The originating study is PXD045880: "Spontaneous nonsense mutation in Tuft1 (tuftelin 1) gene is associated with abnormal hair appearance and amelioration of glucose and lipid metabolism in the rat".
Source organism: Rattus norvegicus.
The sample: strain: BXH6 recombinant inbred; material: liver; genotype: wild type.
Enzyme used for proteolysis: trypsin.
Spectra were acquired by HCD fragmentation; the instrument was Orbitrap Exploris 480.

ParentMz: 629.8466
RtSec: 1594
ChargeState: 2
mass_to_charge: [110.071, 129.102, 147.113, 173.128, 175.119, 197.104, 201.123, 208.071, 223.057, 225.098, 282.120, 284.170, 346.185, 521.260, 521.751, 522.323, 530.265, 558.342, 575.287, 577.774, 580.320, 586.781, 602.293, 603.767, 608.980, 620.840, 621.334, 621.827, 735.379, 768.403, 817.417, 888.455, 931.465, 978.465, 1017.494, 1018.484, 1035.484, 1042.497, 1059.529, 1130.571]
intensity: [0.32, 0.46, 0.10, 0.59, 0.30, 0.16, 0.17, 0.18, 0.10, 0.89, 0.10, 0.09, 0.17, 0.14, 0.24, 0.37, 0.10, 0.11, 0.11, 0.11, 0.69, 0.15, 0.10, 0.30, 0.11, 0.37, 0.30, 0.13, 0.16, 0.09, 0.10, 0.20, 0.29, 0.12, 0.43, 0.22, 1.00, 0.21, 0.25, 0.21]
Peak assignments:
ion	m/z
y(1)	175.119
y(5)	575.287
parent-H2O++	620.840
parent-NH3++	621.334
y(7)	817.417
y(8)	888.455
y(9)	1017.494
y(10)	1130.571
Candidate sequences:
* KLEAELQSNAR (confidence 99%)
Modified residues: none
Elemental formula: C52H91N17O19
Calculated monoisotopic mass: 1257.6677 Da
Precursor mass error: +8.7 ppm
Bonds covered: 6 of 10
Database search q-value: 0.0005
Organism: Rattus norvegicus